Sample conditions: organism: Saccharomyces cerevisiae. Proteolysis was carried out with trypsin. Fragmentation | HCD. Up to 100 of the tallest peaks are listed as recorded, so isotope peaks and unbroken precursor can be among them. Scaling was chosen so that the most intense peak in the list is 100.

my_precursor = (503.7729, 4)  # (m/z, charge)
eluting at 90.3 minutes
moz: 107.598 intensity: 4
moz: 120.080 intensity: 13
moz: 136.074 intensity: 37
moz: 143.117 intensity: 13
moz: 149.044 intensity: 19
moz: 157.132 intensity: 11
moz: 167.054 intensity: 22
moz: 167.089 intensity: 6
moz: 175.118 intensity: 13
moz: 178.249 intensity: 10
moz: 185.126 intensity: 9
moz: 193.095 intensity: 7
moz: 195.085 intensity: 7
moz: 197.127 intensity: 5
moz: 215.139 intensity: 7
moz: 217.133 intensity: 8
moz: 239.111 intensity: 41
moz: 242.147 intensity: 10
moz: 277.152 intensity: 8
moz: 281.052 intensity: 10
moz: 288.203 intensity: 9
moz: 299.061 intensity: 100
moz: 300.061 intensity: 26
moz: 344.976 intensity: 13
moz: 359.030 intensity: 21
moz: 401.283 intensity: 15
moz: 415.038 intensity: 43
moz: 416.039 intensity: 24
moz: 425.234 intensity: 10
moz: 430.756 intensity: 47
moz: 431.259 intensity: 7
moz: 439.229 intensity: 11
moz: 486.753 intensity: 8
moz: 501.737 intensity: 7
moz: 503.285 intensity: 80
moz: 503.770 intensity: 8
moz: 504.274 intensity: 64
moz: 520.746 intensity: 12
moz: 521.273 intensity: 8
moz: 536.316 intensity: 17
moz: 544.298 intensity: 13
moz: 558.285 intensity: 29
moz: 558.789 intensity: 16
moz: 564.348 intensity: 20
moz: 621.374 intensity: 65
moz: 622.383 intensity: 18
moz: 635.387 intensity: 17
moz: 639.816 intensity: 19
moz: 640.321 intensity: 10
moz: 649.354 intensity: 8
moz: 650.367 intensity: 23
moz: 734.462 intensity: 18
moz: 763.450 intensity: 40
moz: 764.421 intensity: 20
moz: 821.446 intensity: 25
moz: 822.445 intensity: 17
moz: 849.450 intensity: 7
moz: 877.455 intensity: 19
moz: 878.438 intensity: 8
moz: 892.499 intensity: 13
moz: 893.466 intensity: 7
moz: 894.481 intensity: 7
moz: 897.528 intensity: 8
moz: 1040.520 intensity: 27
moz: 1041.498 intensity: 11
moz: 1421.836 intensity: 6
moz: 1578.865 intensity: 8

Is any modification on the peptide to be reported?
No, nothing to report.

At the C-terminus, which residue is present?
R (arginine).

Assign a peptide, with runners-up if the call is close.
THPPSNRDPIYLGYLLR
Reliability: 99%

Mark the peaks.
136.074	Imm-Y
175.118	y1
239.111	b2
288.203	y2
401.283	y3
501.737	b9^2+
503.770	prec^4+
558.285	b10^2+
558.789	b10^2+ 13C
564.348	y4
621.374	y5
622.383	y5 13C
639.816	b11^2+
640.321	b11^2+ 13C
734.462	y6
897.528	y7

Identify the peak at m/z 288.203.
m/z: 288.203 | Ion: y2 | Description: the last 2 residues (LR), charge 1+

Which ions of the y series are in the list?
y1, y2, y3, y4, y5, y6 and y7.